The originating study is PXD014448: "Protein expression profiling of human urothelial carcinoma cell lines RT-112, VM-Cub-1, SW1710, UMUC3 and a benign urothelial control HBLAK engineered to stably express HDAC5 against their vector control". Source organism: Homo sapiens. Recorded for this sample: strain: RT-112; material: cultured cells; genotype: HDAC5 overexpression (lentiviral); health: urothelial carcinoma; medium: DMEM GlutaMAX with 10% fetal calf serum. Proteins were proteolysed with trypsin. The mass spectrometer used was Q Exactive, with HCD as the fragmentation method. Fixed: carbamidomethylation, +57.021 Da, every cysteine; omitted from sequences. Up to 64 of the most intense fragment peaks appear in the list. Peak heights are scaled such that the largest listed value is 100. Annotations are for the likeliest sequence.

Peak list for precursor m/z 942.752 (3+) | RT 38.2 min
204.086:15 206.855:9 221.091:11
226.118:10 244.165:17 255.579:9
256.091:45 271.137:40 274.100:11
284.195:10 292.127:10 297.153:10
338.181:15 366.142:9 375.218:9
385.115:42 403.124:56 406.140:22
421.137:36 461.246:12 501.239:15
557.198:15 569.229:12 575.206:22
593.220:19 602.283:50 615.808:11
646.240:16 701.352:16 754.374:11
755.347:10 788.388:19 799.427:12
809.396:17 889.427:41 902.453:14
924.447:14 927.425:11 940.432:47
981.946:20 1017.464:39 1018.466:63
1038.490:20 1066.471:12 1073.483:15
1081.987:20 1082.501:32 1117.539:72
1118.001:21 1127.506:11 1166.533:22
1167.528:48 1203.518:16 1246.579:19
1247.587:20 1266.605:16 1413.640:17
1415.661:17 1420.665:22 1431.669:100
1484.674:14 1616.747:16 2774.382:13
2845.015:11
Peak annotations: [(338.181, "y2 +YR"), (501.239, "y3 +Y"), (602.283, "y4 +T"), (701.352, "y5 +V"), (788.388, "y6 +S"), (889.427, "y7 +T"), (1018.466, "y8 +E"), (1117.539, "y9 +V"), (1246.579, "y10 +E"), (1431.669, "y12 +GQ"), (1616.747, "y14 +GK"), (981.946, "y18++"), (1017.464, "y19++ +A"), (1081.987, "y20++ +E"), (274.100, "b3 +(ac)-SGS"), (421.137, "b4 +M(ox)"), (593.220, "b6 +AT"), (1413.640, "y12-H2O"), (1073.483, "y20-NH3++"), (256.091, "b3-H2O"), (403.124, "b4-H2O"), (575.206, "b6-H2O"), (646.240, "b7-H2O"), (1247.587, "y10 isotope")]
Candidate peptides:
1. (ac)-SGSM(ox)ATAEASGSDGKGQEVETSVTYYR | 99%
Modified residues: acetylation on the N-terminus and oxidation on M4 | Formula: C115H180N32O49S | Share of listed intensity explained: 53% | Bonds covered: 17 of 26 | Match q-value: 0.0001 | Protein match: Cytochrome b5 type B (CYB5B, O43169) | Position in protein: 2-28 | Precursor neutral mass: 2825.234 Da | Order taken from the database: S1-S3, A5-T6, S10-D13, G14-K15, G16-Q17, Y26-R27